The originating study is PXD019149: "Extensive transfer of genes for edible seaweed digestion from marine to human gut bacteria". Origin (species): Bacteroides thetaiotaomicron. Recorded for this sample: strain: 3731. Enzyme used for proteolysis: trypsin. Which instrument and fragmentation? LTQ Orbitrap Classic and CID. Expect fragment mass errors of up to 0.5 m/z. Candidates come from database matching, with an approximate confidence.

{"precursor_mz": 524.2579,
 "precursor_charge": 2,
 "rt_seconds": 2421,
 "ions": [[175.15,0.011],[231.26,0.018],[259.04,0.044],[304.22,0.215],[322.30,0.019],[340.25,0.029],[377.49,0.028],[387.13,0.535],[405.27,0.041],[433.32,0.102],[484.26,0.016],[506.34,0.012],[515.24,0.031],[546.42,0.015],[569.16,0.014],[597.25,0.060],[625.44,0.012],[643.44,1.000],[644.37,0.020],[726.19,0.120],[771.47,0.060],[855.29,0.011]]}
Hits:
1. EFQPLEER, probability 0.99
Modified residues: none; Elemental formula: C46H70N12O16; Monoisotopic mass: 1046.5033 Da; Precursor error: -1.9 ppm; Intensity explained: 87%; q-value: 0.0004; Precursor neutral mass: 1046.501 Da; Order taken from the database: E1-F2, P4-L5, E7-R8
Interpreted peaks: 304.22 is y2; 433.32 is y3; 643.44 is y5; 771.47 is y6; 405.27 is b3; 625.44 is y5-18; 387.13 is b3-18; 484.26 is b4-18; 597.25 is b5-18; 515.24 is precursor-18(2+); 644.37 is y5 isotope